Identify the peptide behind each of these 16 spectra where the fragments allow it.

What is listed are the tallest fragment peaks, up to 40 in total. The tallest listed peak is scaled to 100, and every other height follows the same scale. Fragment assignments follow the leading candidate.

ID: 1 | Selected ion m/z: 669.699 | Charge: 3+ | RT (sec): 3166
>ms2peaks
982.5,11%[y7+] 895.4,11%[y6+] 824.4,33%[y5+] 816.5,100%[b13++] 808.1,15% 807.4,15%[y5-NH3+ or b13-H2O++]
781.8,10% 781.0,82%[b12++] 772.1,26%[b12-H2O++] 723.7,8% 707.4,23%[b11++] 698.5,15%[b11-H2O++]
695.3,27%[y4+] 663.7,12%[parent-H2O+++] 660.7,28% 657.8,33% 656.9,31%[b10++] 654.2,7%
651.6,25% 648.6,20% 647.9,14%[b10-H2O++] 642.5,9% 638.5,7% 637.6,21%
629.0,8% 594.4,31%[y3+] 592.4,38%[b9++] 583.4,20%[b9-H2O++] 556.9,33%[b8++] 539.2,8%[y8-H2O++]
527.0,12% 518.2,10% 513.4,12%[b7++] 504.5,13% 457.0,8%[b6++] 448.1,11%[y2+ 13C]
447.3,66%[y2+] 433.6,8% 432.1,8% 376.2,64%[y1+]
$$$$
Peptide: VK[+229.1629]NPEDLSAETM[+15.9949]AK[+229.1629] (confident)
PTMs: a TMT 6/10/11-plex tag on K2, oxidation on M12 and a TMT 6/10/11-plex tag on K14 | Elemental formula: C80[13C]8H149N19[15N]2O29S | Monoisotopic mass: 2006.0760 Da | Precursor neutral mass: 2006.075 Da

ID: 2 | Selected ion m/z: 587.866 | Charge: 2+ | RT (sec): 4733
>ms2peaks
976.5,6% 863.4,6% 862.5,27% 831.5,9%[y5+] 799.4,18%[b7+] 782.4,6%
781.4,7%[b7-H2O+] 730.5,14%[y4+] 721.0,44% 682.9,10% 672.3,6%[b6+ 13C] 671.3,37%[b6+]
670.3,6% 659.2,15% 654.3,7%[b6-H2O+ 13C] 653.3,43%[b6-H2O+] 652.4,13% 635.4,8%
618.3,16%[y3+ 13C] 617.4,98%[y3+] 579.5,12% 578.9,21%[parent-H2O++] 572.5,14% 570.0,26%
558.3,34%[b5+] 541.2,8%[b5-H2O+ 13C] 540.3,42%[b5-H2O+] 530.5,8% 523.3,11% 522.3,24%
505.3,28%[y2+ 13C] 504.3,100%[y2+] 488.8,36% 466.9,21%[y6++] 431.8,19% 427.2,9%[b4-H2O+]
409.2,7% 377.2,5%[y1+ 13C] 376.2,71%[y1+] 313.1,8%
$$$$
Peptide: ELTTLLQK[+229.1629] (confident)
PTMs: a TMT 6/10/11-plex tag on K8 | Elemental formula: C50[13C]4H96N11[15N]O16 | Monoisotopic mass: 1173.7172 Da | Precursor neutral mass: 1173.717 Da

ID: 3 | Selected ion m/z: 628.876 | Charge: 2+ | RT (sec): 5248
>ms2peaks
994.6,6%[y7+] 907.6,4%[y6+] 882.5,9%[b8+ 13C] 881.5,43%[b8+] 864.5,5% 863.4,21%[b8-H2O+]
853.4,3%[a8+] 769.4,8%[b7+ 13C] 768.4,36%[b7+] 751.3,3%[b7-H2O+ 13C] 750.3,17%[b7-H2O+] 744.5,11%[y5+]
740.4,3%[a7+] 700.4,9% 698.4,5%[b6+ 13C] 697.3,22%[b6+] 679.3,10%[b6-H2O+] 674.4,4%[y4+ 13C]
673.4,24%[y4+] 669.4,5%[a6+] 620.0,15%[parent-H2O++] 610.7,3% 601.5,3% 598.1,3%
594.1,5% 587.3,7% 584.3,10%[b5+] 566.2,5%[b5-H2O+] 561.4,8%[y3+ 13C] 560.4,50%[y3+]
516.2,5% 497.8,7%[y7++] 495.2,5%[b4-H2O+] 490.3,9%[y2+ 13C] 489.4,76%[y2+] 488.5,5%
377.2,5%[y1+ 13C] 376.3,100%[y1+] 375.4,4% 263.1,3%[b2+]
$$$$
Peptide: VYSYALALK[+229.1629] (confident)
PTMs: a TMT 6/10/11-plex tag on K9 | Elemental formula: C58[13C]4H98N11[15N]O15 | Monoisotopic mass: 1255.7379 Da | Precursor neutral mass: 1255.737 Da

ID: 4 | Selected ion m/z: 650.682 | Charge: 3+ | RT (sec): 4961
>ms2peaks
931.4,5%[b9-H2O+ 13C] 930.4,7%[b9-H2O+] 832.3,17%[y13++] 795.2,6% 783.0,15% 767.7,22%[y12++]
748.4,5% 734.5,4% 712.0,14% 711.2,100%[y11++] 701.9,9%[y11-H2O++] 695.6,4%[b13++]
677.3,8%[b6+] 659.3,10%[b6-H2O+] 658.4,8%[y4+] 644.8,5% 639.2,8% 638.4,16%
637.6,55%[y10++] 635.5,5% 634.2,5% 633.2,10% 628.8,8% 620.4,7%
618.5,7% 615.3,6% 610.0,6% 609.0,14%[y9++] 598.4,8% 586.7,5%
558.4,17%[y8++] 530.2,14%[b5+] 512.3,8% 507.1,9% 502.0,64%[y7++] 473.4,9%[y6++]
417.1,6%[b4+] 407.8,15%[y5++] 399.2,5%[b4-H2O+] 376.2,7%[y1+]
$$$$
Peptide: TGEEIFGTIGMRPNAK[+229.1629] (confident)
PTMs: a TMT 6/10/11-plex tag on K16 | Elemental formula: C82[13C]4H141N22[15N]O26S | Monoisotopic mass: 1949.0243 Da | Precursor neutral mass: 1949.024 Da

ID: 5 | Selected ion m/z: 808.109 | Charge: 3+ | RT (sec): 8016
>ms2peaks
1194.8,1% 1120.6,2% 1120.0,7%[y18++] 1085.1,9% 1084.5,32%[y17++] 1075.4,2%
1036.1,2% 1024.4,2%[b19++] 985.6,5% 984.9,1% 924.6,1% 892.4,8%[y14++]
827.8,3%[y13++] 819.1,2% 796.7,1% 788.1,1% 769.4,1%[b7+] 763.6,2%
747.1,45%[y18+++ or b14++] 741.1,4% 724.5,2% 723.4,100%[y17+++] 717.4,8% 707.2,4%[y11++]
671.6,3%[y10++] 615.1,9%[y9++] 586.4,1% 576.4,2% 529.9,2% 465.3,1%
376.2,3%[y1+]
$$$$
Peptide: ALAPTWEQLALGLEHSETVK[+229.1629] (confident)
PTMs: a TMT 6/10/11-plex tag on K20 | Elemental formula: C107[13C]4H177N26[15N]O33 | Monoisotopic mass: 2421.3107 Da | Precursor neutral mass: 2421.305 Da

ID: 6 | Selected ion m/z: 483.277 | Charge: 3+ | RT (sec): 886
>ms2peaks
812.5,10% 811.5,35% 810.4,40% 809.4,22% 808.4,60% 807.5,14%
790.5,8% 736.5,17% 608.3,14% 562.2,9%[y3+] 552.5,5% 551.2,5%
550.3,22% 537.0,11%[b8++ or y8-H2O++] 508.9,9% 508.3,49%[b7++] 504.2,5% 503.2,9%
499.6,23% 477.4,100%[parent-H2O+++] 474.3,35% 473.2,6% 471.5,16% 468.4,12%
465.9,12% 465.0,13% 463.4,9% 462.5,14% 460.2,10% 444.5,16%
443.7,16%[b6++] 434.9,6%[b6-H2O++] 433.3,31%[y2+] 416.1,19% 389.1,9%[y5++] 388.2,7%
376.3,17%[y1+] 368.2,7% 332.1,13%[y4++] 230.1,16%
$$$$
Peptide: K[+229.1629]SPENTEGK[+229.1629] (tentative) / [+229.1629]-KSPENTEGK[+229.1629] (doubtful)
Precursor neutral mass: 1446.809 Da

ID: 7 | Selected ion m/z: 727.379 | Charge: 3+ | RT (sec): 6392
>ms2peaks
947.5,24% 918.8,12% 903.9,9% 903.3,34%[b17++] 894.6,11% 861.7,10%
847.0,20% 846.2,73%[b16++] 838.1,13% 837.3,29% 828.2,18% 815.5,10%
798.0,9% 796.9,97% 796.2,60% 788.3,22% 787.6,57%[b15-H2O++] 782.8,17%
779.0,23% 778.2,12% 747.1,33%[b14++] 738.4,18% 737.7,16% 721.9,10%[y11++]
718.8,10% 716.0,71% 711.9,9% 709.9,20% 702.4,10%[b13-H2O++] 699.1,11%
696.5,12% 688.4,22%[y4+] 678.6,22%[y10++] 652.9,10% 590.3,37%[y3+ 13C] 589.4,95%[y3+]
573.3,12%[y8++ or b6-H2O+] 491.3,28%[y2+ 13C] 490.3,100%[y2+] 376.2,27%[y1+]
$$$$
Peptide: SSLGDMFSPIRDDAVVNK[+229.1629] (fairly confident)
PTMs: a TMT 6/10/11-plex tag on K18 | Elemental formula: C91[13C]4H155N24[15N]O31S | Monoisotopic mass: 2179.1146 Da | Precursor neutral mass: 2179.115 Da

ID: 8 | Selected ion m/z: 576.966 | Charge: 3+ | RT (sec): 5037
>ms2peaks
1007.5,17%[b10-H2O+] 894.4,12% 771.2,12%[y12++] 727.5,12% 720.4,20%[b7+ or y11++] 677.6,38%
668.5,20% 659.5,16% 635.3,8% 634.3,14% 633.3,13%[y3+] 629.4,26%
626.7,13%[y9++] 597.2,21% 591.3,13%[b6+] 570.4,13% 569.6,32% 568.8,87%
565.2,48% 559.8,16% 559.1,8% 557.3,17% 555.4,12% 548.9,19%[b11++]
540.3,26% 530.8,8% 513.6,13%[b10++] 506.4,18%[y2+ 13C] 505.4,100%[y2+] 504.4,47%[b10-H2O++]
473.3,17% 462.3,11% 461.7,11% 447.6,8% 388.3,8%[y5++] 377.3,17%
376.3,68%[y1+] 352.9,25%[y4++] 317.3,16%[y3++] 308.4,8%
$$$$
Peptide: STTSTIESFAAQEK[+229.1629] (confident)
PTMs: a TMT 6/10/11-plex tag on K14 | Elemental formula: C71[13C]4H122N17[15N]O28 | Monoisotopic mass: 1727.8780 Da | Precursor neutral mass: 1727.876 Da

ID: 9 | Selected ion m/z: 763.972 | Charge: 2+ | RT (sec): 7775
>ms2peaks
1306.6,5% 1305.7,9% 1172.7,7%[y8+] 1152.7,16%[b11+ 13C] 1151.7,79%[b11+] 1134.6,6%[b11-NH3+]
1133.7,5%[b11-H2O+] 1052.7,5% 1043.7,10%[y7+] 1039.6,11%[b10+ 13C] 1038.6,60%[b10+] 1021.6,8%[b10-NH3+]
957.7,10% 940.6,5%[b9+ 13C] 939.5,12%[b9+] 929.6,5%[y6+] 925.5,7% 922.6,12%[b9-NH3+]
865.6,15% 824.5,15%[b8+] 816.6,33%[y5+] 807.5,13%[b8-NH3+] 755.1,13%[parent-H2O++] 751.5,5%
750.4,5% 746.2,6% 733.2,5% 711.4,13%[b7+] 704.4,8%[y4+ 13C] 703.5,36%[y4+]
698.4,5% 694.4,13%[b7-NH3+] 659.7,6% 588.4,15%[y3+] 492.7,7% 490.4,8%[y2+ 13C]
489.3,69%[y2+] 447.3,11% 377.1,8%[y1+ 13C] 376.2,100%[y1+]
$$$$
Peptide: VAIAENLLDVIK[+229.1629] (confident)
PTMs: a TMT 6/10/11-plex tag on K12 | Elemental formula: C67[13C]4H124N15[15N]O20 | Monoisotopic mass: 1525.9282 Da | Precursor neutral mass: 1525.929 Da

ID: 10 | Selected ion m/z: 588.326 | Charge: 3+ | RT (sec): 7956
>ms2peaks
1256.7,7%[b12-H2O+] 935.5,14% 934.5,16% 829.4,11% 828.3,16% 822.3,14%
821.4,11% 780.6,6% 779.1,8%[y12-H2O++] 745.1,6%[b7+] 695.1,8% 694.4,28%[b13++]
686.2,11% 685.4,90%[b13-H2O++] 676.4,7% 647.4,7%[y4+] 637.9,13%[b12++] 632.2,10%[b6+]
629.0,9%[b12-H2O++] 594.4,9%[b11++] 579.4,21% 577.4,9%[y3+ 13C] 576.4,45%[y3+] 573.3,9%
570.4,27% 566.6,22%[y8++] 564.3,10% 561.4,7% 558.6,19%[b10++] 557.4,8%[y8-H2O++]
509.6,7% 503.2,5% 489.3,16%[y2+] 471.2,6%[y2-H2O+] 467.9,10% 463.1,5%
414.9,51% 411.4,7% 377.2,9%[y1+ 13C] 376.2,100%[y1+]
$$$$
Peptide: STDQTVLEELASIK[+229.1629] (fairly confident)
PTMs: a TMT 6/10/11-plex tag on K14 | Elemental formula: C73[13C]4H132N17[15N]O28 | Monoisotopic mass: 1761.9563 Da | Precursor neutral mass: 1761.956 Da

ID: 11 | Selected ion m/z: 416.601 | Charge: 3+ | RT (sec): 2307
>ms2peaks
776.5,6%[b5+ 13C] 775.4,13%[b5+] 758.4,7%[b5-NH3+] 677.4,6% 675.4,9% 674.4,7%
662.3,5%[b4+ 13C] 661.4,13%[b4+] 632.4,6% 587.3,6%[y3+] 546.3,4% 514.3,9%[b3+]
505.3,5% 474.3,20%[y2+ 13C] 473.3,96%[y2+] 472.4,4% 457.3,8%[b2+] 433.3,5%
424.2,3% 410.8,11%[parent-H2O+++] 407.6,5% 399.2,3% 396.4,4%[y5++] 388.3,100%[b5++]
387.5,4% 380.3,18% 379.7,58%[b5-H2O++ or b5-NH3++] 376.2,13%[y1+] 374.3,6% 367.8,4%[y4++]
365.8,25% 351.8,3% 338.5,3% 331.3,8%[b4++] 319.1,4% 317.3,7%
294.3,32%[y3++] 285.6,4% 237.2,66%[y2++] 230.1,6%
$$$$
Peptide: K[+229.1629]VGFNPK[+229.1629] (leaning) / [+229.1629]-KVGFNPK[+229.1629] (doubtful)
Precursor neutral mass: 1246.781 Da

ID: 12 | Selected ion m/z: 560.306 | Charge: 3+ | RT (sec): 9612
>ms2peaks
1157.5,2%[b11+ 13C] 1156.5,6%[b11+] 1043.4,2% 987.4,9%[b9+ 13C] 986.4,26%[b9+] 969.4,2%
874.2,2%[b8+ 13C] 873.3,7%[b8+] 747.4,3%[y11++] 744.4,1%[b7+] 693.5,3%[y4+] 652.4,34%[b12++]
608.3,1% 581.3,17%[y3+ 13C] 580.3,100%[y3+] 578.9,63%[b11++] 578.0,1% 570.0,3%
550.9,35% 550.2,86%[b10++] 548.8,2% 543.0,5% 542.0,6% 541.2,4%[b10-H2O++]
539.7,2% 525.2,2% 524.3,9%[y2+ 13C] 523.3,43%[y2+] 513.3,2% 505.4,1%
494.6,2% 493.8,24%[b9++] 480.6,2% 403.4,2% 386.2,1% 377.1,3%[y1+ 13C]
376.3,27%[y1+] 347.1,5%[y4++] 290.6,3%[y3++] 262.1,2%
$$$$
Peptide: NAAENMLEILGFK[+229.1629] (confident)
PTMs: a TMT 6/10/11-plex tag on K13 | Elemental formula: C72[13C]4H124N17[15N]O22S | Monoisotopic mass: 1677.8963 Da | Precursor neutral mass: 1677.896 Da

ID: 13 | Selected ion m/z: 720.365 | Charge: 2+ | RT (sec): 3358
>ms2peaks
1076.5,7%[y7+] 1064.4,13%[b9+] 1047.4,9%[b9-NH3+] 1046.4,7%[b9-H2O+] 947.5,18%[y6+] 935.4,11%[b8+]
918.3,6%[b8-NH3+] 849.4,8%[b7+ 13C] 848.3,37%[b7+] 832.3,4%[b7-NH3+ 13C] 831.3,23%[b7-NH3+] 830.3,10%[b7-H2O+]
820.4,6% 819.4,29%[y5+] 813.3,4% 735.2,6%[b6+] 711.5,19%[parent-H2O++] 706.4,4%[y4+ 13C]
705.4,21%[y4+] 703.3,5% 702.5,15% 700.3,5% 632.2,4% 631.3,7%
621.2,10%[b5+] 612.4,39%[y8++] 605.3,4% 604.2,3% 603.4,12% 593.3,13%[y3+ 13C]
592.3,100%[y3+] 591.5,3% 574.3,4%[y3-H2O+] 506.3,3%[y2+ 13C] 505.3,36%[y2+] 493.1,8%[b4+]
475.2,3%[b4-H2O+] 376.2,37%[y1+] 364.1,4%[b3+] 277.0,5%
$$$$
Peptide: SEFEQNLSEK[+229.1629] (confident)
PTMs: a TMT 6/10/11-plex tag on K10 | Elemental formula: C59[13C]4H99N14[15N]O23 | Monoisotopic mass: 1438.7143 Da | Precursor neutral mass: 1438.715 Da

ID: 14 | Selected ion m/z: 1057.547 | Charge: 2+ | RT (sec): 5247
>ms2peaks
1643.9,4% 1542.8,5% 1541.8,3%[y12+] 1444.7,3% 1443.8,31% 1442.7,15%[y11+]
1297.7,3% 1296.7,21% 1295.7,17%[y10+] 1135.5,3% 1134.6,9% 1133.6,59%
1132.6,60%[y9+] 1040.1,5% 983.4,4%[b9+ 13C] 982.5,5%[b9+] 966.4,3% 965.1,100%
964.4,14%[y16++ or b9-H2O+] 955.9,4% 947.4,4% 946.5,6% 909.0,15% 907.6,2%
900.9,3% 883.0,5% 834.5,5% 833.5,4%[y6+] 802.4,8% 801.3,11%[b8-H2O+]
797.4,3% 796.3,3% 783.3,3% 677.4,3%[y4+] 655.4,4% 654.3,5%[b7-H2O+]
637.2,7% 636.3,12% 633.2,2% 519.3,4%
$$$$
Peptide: SVPTSTVFYPSDGVATEK[+229.1629] (fairly confident)
PTMs: a TMT 6/10/11-plex tag on K18 | Elemental formula: C92[13C]4H149N20[15N]O32 | Monoisotopic mass: 2113.0782 Da | Precursor neutral mass: 2113.079 Da

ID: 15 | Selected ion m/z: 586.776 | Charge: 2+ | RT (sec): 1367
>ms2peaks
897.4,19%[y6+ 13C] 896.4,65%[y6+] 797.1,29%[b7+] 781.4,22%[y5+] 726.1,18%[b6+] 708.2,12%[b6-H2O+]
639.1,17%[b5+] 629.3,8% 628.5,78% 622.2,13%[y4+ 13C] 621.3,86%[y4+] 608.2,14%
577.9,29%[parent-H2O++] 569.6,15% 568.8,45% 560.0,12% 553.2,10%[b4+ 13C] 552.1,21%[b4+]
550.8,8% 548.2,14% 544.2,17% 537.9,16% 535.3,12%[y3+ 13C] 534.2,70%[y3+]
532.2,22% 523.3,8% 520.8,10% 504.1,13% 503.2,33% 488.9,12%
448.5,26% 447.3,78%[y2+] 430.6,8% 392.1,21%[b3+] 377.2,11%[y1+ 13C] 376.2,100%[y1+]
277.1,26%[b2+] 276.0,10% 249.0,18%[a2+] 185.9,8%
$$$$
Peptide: FEDC[+57.0215]SSAK[+229.1629] (confident)
PTMs: carbamidomethylation on C4 and a TMT 6/10/11-plex tag on K8 | Elemental formula: C46[13C]4H78N11[15N]O18S | Monoisotopic mass: 1171.5382 Da | Precursor neutral mass: 1171.537 Da

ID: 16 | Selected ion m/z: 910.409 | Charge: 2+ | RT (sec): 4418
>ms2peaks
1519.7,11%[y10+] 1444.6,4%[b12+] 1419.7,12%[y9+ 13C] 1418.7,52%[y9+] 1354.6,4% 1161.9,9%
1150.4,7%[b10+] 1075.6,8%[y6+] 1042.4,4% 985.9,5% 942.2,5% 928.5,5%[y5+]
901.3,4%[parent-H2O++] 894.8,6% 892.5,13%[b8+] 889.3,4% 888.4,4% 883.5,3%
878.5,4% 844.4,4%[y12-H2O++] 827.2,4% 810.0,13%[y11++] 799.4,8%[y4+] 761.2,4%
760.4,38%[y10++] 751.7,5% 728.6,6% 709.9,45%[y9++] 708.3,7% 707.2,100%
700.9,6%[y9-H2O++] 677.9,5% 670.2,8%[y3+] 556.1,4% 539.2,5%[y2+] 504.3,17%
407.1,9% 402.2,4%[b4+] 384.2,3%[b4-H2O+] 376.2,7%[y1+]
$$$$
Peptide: NSVTPDMM[+15.9949]EEMYK[+229.1629] (fairly confident) / NSVTPDM[+15.9949]MEEMYK[+229.1629] (doubtful)
PTMs: oxidation on M8 and a TMT 6/10/11-plex tag on K13 | Elemental formula: C73[13C]4H123N16[15N]O27S3 | Monoisotopic mass: 1818.8041 Da | Precursor neutral mass: 1818.803 Da

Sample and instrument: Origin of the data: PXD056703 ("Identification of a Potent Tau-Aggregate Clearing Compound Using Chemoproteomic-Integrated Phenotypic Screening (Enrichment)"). Sample from Homo sapiens. Recorded for this sample: strain: SH-SY5Y; material: cell lysate; extract: streptavidin enrichment of probe-labelled proteins. Proteolysis was carried out with trypsin. Fragmentation was carried out by CID, with Orbitrap Fusion Lumos as the instrument. Fragment masses are of low resolution, good to about 0.5 m/z.